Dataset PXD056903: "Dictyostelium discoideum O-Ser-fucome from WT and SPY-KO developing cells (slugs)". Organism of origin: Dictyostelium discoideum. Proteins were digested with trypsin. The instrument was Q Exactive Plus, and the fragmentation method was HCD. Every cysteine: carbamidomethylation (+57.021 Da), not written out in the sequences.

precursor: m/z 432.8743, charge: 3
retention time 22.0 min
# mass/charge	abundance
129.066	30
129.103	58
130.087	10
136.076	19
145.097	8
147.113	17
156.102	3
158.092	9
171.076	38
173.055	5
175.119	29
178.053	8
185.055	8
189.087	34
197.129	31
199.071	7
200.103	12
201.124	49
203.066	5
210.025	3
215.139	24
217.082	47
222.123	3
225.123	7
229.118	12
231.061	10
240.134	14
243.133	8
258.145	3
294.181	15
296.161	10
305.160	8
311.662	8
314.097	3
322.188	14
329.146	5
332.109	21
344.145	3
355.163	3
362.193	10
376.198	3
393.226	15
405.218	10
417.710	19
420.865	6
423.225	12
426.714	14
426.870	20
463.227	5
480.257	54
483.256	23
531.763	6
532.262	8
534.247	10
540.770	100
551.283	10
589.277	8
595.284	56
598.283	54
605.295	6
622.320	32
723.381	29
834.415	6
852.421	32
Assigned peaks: 175.119 -> y(1) | 322.188 -> y(2) | 393.226 -> y(3) | 480.257 -> y(4) | 595.284 -> y(5) | 723.381 -> y(6) | 362.193 -> y(6)²⁺ | 852.421 -> y(7) | 426.714 -> y(7)²⁺ | 483.256 -> y(8)²⁺ | 540.770 -> y(9)²⁺ | 598.283 -> y(10)²⁺ | 217.082 -> b(2) | 332.109 -> b(3) | 158.092 -> y(1)-NH3 | 305.160 -> y(2)-NH3 | 376.198 -> y(3)-NH3 | 463.227 -> y(4)-NH3 | 834.415 -> y(7)-H2O | 417.710 -> y(7)-H2O²⁺ | 531.763 -> y(9)-H2O²⁺ | 532.262 -> y(9)-NH3²⁺ | 589.277 -> y(10)-H2O²⁺ | 199.071 -> b(2)-H2O | 314.097 -> b(3)-H2O | 189.087 -> a(2) | 426.870 -> p-H2O³⁺ | 185.055 -> internal DS-H2O | 201.124 -> internal DI-CO | 203.066 -> internal DS | 215.139 -> internal IE-CO | 225.123 -> internal IE-H2O | 229.118 -> internal DI | 231.061 -> internal DD | 240.134 -> internal EK-H2O | 243.133 -> internal IE | 258.145 -> internal EK | 344.145 -> internal DDI
Potential peptides:
1) TDDIEKDSAFR [0.99]
Modified residues: none
Elemental formula: C54H85N15O22
Calculated monoisotopic mass: 1295.5994 Da
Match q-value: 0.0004
Protein match: Transportin (tnpo, Q55CQ7)
Protein positions: 841-851
Order not fixed by the main ion series: none